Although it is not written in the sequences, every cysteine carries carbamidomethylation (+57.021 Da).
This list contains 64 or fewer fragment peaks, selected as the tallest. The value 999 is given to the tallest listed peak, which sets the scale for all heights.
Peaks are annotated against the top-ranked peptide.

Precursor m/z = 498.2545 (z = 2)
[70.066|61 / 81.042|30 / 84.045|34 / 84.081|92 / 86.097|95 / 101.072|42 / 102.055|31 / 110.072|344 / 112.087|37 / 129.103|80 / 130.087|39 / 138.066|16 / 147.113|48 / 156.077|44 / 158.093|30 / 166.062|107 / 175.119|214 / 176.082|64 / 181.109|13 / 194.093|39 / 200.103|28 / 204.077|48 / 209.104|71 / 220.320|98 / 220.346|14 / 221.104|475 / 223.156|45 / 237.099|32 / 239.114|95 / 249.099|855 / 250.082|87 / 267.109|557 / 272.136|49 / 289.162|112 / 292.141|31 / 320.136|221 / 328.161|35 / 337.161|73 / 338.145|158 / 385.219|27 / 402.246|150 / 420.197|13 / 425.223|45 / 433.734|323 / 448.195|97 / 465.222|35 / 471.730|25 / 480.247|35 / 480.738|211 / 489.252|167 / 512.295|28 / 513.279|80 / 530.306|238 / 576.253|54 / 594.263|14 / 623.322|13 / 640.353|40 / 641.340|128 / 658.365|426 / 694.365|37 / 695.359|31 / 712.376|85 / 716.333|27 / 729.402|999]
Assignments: 175.119 y1 +R, 289.162 y2 +N, 402.246 y3 +L, 530.306 y4 +Q, 658.365 y5 +Q, 729.402 y6 +A, 433.734 y7++ +H, 267.109 b2 +EH, 338.145 b3 +A, 594.263 b5 +QQ, 158.093 y1-NH3, 272.136 y2-NH3, 385.219 y3-NH3, 512.295 y4-H2O, 513.279 y4-NH3, 641.340 y5-NH3, 712.376 y6-NH3, 425.223 y7-NH3++, 249.099 b2-H2O, 320.136 b3-H2O, 448.195 b4-H2O, 576.253 b5-H2O, 102.055 a1, 239.114 a2, 489.252 precursor-H2O++, 181.109 int. HA-CO, 200.103 int. AQ, 209.104 int. HA, 328.161 int. AQQ, 337.161 int. HAQ, 465.222 int. HAQQ, 84.045 imm(E-H2O), 86.097 imm(L/I), 101.072 imm(Q), 110.072 imm(H), 112.087 imm(R-NH3)
Match: EHAQQLNR
Estimated confidence: almost certain
Formula: C40H66N16O14
Mass error: +0.0 ppm
Intensity explained: 76%
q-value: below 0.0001
Species: Drosophila melanogaster
Residues the ladder does not order: none

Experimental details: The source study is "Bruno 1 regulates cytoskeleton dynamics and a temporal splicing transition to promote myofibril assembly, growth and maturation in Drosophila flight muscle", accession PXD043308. The sample is from Drosophila melanogaster. The digest was prepared with trypsin. Spectra from Q Exactive HF, fragmentation method HCD.